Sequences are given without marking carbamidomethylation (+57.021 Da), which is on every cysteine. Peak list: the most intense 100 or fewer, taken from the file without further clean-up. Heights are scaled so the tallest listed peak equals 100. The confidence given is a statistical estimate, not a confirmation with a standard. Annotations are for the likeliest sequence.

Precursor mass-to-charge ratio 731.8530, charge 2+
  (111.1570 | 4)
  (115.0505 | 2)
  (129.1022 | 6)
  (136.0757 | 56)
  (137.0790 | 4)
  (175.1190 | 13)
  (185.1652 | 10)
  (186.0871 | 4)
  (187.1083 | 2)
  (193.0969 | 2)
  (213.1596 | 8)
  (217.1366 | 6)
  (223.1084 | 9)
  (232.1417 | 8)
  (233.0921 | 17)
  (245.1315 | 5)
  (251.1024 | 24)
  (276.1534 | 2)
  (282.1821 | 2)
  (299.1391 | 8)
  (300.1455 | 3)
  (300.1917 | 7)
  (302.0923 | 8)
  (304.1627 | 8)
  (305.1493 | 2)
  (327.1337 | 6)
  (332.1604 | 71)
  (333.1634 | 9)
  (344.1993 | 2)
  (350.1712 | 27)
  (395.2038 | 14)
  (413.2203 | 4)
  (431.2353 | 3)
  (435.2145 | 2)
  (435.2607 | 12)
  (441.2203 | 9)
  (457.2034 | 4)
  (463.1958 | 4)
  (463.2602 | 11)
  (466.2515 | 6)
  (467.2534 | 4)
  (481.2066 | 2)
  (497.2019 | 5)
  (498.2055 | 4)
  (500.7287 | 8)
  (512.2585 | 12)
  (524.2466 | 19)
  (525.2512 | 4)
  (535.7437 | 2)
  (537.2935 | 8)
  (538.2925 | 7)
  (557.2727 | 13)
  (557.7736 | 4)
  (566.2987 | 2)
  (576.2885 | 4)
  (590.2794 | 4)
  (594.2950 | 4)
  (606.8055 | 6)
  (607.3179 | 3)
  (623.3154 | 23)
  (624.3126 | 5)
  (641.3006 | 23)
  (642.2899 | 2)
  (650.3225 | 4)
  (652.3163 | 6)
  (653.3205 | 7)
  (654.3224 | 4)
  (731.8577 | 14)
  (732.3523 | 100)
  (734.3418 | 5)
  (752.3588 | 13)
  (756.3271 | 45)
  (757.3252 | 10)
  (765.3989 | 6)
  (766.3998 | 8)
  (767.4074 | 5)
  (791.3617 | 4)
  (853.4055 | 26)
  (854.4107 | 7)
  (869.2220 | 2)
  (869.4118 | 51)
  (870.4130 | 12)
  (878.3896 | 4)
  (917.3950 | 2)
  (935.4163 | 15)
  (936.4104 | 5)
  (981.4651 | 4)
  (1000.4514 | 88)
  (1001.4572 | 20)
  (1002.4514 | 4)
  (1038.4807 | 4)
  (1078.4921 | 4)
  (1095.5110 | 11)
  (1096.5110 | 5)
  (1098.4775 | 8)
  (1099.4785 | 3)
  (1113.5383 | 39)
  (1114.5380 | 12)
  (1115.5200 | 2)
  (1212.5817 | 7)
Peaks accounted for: 175.1190 y1 +R, 304.1627 y2 +E, 441.2203 y3 +H, 512.2585 y4 +A, 641.3006 y5 +E, 756.3271 y6 +D, 869.4118 y7 +L, 1000.4514 y8 +M, 500.7287 y8 2+, 1113.5383 y9 +I, 557.2727 y9 2+, 606.8055 y10 2+ +V, 650.3225 y11 2+ +S, 251.1024 b2 +YS, 350.1712 b3 +V, 463.2602 b4 +I, 594.2950 b5 +M, 233.0921 b2-H2O, 332.1604 b3-H2O, 576.2885 b5-H2O, 223.1084 a2, 435.2607 a4, 566.2987 a5, 731.8577 p 2+, 185.1652 internal VI-CO, 187.1083 internal SV, 213.1596 internal VI, 217.1366 internal IM-CO, 245.1315 internal IM, 282.1821 internal SVI-H2O, 300.1917 internal SVI, 344.1993 internal VIM, 431.2353 internal SVIM, 136.0757 imm(Y), 137.0790 imm(Y) iso1, 333.1634 b3-H2O iso1, 557.7736 y9 2+ iso1, 757.3252 y6 iso1, 870.4130 y7 iso1, 1001.4572 y8 iso1, 1114.5380 y9 iso1
Matches:
  YSVIMLDEAHER | 65%
  YSVIMIDEAHER | 35%
The sequence fits with Ile and with Leu.
Observed mass: 1461.691 Da
Further peaks fit a co-eluting peptide: KPESEYGSGYGGQTEVEYGR, 3+, precursor 731.66. Ions: 232.1417 y2, 395.2038 y3, 524.2466 y4, 623.3154 y5, 752.3588 y6, 791.3617 b7, 853.4055 y7, 878.3896 b8, 935.4163 b9, 981.4651 y8, 1038.4807 y9, 1095.5110 y10, 1098.4775 b10

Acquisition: Taxon: Arabidopsis thaliana. Conditions of this sample: strain: Columbia-0; genotype: wild type. Proteolysis was carried out with trypsin. Fragmentation by HCD; spectra measured on Q Exactive HF.